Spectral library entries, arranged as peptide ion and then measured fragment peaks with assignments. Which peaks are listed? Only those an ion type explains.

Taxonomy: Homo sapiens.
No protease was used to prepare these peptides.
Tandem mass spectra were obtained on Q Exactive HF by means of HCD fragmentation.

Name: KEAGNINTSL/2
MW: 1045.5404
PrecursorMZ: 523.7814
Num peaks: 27
74.061 15 immonium T
84.046 6 immonium E-H2O
84.082 44 immonium K-NH3
86.098 100 immonium L/I
87.056 11 immonium N
101.108 5 a1
102.056 7 immonium E
132.103 51 y1
161.093 9 int TS-CO
171.077 11 int TS-H2O
189.088 14 int TS
198.089 8 int NT-H2O
201.125 6 y2-H2O
216.099 9 int NT
219.136 36 y2
240.136 9 b2-H2O
258.147 5 b2
320.184 5 y3
329.185 7 b3
483.221 7 b5-NH3
500.249 11 b5
585.340 7 a6
596.308 8 b6-NH3
613.333 14 b6
710.347 5 b7-NH3
727.379 8 b7
810.416 8 b8-H2O
Match confidence: 99%